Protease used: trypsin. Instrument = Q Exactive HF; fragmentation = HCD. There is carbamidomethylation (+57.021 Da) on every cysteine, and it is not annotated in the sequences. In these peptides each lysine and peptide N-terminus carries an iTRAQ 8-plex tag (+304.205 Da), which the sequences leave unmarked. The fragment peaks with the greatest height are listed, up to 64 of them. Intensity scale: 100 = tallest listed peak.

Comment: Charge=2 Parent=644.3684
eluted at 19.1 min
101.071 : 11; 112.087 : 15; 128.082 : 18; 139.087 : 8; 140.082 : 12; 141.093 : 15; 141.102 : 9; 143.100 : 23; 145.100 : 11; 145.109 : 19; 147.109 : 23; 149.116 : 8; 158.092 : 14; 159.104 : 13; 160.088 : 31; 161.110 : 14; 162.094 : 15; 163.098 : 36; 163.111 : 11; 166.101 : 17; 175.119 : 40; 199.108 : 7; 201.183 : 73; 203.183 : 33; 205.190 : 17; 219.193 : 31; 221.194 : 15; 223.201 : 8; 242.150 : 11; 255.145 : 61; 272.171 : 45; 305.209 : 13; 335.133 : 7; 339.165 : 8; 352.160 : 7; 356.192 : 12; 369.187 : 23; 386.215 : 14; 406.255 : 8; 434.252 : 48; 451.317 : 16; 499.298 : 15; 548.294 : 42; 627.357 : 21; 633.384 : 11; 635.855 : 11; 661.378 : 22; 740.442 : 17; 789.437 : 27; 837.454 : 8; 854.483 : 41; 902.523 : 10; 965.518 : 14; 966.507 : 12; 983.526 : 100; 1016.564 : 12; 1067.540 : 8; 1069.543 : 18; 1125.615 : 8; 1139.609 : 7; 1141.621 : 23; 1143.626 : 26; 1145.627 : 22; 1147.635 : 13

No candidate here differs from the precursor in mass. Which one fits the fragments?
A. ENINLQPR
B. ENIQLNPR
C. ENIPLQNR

B fits best. The matched b and y ions number 9 for A, 13 for B and 7 for C.

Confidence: 0.99
Peak assignments: 101.071 [Imm-Q]; 112.087 [Imm-R-NH3]; 158.092 [y1-NH3]; 175.119 [y1]; 255.145 [y2-NH3]; 272.171 [y2]; 356.192 [internal NIQ]; 369.187 [y3-NH3]; 386.215 [y3]; 406.255 [a1]; 434.252 [b1]; 499.298 [y4]; 548.294 [b2]; 627.357 [y5]; 633.384 [a3]; 635.855 [precursor-NH3++]; 661.378 [b3]; 740.442 [y6]; 789.437 [b4]; 837.454 [y7-NH3]; 854.483 [y7]; 902.523 [b5]; 1016.564 [b6]